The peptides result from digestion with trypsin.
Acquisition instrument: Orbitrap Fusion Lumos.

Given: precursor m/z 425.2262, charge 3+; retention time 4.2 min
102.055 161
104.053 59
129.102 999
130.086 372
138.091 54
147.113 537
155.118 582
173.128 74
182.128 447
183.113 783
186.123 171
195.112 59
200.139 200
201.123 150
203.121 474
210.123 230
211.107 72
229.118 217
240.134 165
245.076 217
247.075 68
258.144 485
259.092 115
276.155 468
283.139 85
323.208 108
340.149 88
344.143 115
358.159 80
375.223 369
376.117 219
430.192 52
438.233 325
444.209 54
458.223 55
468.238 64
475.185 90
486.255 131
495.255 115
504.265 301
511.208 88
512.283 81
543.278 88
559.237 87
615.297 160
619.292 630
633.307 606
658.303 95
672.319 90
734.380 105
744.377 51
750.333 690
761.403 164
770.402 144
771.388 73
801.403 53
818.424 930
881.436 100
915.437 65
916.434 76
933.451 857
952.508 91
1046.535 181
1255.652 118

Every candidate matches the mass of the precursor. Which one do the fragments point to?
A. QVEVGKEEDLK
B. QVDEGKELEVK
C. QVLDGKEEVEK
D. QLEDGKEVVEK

Candidate C, QVLDGKEEVEK.

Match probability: 99%
Fragment matches: 129.102 -> y1-H2O, 818.424 -> y7, 933.451 -> y8, 633.307 -> y5, 147.113 -> y1, 258.144 -> y2-H2O, 276.155 -> y2, 130.086 -> y1-NH3, 375.223 -> y3, 438.233 -> b4-H2O, 504.265 -> y4, 210.123 -> b2-H2O, 229.118 -> int(LD), 200.139 -> a2, 1046.535 -> y9, 186.123 -> int(GK), 761.403 -> y6, 102.055 -> E immonium, 615.297 -> y5-H2O, 201.123 -> int(LD-CO), 770.402 -> b7, 486.255 -> y4-H2O, 495.255 -> b5-H2O, 259.092 -> int(EE), 323.208 -> b3-H2O, 881.436 -> b8-H2O, 340.149 -> int(EEV-H2O), 358.159 -> int(EEV), 211.107 -> b2-NH3, 915.437 -> y8-H2O, 458.223 -> y8-H2O++, 444.209 -> int(GKEE), 801.403 -> y7-NH3, 430.192 -> int(DGKE), 744.377 -> y6-NH3